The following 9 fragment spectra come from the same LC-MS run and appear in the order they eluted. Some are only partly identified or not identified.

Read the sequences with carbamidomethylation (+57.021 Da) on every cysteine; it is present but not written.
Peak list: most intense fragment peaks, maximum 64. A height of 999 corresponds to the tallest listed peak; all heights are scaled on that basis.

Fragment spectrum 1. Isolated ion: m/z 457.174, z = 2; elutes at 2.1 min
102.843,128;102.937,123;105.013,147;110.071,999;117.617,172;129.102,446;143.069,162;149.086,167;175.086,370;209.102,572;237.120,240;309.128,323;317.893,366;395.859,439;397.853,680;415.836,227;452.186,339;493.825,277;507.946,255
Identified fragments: no ion series assigned
Sequence: none found

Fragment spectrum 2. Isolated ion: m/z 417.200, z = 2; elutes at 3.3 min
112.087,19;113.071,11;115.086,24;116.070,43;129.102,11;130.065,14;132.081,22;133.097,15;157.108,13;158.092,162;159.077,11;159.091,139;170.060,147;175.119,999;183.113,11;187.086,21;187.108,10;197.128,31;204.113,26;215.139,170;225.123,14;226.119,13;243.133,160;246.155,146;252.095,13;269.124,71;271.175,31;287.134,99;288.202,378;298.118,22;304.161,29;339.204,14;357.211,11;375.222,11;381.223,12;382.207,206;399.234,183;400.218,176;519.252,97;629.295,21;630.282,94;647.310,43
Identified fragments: 175.12 [y1 +R]; 246.16 [y2 +A]; 519.25 [y5 +GTD]; 647.31 [y6 +Q]; 157.11 [y1-H2O]; 158.09 [y1-NH3]; 629.30 [y6-H2O]; 630.28 [y6-NH3]; 298.12 [b2-NH3]; 159.08 [int(GT)]; 269.12 [int(QGT-H2O)]; 287.13 [int(QGT)]; 112.09 [Imm-R-NH3]; 159.09 [Imm-W]
Sequence: WQGTDAR (confidence 85%)
Intensity explained: 52% | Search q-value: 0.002

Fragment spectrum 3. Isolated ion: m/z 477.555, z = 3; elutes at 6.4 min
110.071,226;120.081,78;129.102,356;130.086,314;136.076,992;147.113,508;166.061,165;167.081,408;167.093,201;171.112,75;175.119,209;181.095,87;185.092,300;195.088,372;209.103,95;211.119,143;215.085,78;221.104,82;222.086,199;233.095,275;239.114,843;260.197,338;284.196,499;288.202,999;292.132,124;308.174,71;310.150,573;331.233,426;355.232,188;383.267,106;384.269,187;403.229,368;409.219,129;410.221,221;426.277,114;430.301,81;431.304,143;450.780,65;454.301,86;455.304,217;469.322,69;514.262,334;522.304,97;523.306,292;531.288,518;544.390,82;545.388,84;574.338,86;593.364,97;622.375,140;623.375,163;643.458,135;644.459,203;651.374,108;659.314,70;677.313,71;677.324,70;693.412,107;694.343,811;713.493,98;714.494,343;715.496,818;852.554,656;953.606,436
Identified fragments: no ion series assigned
Sequence: no peptide assigned

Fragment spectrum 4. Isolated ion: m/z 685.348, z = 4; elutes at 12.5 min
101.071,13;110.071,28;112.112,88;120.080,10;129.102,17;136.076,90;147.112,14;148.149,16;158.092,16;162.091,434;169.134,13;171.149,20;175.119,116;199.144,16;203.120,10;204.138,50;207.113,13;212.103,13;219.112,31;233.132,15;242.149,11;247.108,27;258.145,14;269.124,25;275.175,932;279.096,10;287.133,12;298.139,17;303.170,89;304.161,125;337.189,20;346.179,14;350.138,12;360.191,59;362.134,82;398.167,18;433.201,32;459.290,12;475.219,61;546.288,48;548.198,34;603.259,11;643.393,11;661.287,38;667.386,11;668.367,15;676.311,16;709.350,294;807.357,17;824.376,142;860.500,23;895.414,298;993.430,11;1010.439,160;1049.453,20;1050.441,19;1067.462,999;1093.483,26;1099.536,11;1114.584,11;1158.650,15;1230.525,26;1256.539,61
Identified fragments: no ion series assigned
Sequence: no reliable match

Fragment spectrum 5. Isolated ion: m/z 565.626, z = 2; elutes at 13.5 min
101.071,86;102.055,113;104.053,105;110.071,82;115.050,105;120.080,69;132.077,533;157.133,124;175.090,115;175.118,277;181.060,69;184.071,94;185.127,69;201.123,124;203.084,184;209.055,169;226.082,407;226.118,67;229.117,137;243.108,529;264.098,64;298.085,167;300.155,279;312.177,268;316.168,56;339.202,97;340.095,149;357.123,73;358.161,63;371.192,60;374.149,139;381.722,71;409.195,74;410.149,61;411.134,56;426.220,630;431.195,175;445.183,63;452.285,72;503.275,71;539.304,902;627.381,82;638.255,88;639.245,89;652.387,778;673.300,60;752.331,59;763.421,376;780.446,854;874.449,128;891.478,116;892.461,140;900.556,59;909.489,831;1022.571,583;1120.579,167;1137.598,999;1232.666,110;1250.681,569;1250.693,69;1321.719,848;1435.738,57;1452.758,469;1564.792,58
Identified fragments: no ion series assigned
Sequence: no confident match

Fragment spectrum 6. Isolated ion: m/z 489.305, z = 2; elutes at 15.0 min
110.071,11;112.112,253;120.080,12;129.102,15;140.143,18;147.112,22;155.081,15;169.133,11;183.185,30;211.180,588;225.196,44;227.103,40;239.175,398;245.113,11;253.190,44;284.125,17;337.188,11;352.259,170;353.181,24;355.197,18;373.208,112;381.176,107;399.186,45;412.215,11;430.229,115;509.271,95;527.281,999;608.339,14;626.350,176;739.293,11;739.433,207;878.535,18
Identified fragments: no ion series assigned
Sequence: unidentified

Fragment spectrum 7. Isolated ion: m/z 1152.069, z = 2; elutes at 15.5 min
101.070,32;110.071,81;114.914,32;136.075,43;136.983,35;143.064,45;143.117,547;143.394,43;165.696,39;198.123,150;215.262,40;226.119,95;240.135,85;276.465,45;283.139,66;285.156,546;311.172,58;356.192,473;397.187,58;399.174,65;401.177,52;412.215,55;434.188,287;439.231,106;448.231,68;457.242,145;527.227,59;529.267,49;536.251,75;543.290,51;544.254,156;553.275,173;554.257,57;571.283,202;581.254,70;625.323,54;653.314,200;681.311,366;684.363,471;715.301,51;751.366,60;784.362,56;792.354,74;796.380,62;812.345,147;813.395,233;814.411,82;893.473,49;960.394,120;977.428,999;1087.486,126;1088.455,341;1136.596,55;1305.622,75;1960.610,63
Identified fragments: no ion series assigned
Sequence: no peptide assigned

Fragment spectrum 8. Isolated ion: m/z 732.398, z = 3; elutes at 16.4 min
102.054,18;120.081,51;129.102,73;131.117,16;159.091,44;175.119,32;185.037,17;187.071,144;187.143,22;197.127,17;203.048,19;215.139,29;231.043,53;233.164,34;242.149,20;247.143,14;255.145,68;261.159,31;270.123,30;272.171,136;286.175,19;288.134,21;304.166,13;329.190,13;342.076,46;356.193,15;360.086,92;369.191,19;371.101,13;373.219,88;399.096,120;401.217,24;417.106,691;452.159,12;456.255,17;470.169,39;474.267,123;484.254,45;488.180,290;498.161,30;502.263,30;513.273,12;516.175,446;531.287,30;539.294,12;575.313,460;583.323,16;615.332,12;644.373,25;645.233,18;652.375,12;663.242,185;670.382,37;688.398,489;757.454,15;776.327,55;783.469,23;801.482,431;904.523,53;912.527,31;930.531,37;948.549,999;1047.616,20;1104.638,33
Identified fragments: no ion series assigned
Sequence: unknown

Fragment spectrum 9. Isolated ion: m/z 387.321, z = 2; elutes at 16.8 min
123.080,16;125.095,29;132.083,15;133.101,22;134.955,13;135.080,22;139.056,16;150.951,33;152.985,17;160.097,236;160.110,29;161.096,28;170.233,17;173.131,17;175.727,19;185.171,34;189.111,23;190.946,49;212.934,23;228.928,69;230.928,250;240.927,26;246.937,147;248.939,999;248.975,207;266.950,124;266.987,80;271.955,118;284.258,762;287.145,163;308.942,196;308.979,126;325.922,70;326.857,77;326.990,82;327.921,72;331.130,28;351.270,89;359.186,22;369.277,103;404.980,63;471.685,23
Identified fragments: no ion series assigned
Sequence: unknown

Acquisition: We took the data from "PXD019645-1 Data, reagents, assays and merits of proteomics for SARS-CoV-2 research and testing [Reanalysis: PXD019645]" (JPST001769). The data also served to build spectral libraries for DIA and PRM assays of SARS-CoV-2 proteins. Digestion: trypsin. The mass spectrometer used for acquisition was Orbitrap Fusion Lumos.